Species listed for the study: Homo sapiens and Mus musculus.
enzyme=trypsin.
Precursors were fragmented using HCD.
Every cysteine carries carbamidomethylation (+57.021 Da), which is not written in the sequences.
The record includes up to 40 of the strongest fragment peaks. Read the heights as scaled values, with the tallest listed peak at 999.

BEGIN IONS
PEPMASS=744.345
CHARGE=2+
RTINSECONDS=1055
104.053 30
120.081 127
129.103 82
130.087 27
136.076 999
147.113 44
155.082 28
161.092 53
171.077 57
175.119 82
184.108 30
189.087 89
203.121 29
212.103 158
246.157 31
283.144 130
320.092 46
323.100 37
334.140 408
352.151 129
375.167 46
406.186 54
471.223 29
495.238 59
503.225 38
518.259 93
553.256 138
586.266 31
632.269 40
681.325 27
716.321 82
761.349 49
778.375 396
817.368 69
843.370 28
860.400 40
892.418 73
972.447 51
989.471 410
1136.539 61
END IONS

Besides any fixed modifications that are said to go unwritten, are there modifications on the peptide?
Modifications to report: none.

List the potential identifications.
1) TSYFPNPYNQEK - 0.99

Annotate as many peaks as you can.
| m/z | ion |
|---|---|
| 147.113 | y1+ |
| 518.259 | y4+ |
| 681.325 | y5+ |
| 778.375 | y6+ |
| 892.418 | y7+ |
| 989.471 | y8+ |
| 495.238 | y8++ |
| 1136.539 | y9+ |
| 189.087 | b2+ |
| 352.151 | b3+ |
| 129.103 | y1-H2O+ |
| 130.087 | y1-NH3+ |
| 761.349 | y6-NH3+ |
| 972.447 | y8-NH3+ |
| 171.077 | b2-H2O+ |
| 334.140 | b3-H2O+ |
| 161.092 | a2+ |
| 184.108 | int. PN-CO |
| 212.103 | int. PN |
| 375.167 | int. NPY |
| 503.225 | int. PYNQ |
| 586.266 | int. PNPYN |
| 632.269 | int. PYNQE |
| 120.081 | imm(F) |
| 136.076 | imm(Y) |

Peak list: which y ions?
y1, y4, y5, y6, y7, y8 and y9.

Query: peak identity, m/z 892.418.
Ion y7+ is the peak at m/z 892.418: the last 7 residues (NPYNQEK), charge 1+.